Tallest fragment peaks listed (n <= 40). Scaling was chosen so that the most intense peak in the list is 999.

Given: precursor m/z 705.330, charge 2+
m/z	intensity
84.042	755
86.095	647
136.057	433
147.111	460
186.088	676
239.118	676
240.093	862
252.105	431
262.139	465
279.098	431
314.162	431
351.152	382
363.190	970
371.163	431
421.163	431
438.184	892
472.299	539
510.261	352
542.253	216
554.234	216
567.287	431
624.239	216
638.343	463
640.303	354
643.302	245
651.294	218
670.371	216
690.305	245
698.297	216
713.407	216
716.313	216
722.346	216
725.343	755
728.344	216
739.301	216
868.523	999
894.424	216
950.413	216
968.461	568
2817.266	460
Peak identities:
y1+ +K 147.111
y2+ +D 262.139
y3+ +T 363.190
y4+ +F 510.261
y5+ +G 567.287
y7+ +SA 725.343
y9+ +GW 968.461
b2+ +GQ 186.088
Best candidate: GQQQGWSAGFTDK
Assignment confidence: high
Molecular formula: C61H88N18O21
Calculated monoisotopic mass: 1408.6371 Da
Cleavages seen: 8 of 12
Order not shown by the fragments: G1-Q2, G5-W6, S7-A8

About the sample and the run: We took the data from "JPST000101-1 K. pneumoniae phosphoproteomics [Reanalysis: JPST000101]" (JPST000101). Species: Klebsiella pneumoniae. The enzyme used for digestion was trypsin. Instrument = TripleTOF 5600.